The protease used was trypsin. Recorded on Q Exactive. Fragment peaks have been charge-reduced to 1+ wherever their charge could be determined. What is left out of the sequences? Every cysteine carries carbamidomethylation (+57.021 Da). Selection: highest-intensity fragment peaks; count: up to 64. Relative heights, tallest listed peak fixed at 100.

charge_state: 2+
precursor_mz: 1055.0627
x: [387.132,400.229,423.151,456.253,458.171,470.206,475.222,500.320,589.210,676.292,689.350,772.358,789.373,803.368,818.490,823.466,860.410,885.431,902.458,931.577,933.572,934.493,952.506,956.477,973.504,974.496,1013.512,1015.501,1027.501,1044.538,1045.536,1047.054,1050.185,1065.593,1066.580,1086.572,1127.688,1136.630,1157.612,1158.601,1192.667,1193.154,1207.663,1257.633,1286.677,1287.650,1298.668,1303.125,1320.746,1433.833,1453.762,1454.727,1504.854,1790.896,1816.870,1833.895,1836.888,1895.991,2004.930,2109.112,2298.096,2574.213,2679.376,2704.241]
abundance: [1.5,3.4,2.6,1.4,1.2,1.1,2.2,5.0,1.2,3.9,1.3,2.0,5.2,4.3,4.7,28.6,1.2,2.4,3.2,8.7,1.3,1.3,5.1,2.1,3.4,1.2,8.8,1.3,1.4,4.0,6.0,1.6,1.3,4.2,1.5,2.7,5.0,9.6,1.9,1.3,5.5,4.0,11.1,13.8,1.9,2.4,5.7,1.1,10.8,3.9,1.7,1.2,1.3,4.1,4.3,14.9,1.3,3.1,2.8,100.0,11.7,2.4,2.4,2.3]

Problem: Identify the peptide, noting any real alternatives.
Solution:
#1 NVFDEAILAALEPPEPQKK - 99%

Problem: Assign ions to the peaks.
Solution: 2109.112 is prec, 823.466 is y7, 1207.663 is y11, 1320.746 is y12, 1136.630 is y10, 789.373 is b7, 952.506 is y8, 500.320 is y4, 1065.593 is y9, 1044.538 is b10, 1433.833 is y13, 676.292 is b6, 973.504 is b9, 902.458 is b8, 1895.991 is y17, 885.431 is b8-NH3, 956.477 is b9-NH3, 772.358 is b7-NH3, 1157.612 is b11, 1286.677 is b12, 1027.501 is b10-NH3, 934.493 is y8-H2O, 1504.854 is y14

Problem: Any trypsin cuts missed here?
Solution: 1 missed: after K18.

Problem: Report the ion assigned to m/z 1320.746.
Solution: At m/z 1320.746: y12, corresponding to the last 12 residues (LAALEPPEPQKK), charge 1+.

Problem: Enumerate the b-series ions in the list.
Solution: b6, b7, b8, b9, b10, b11 and b12.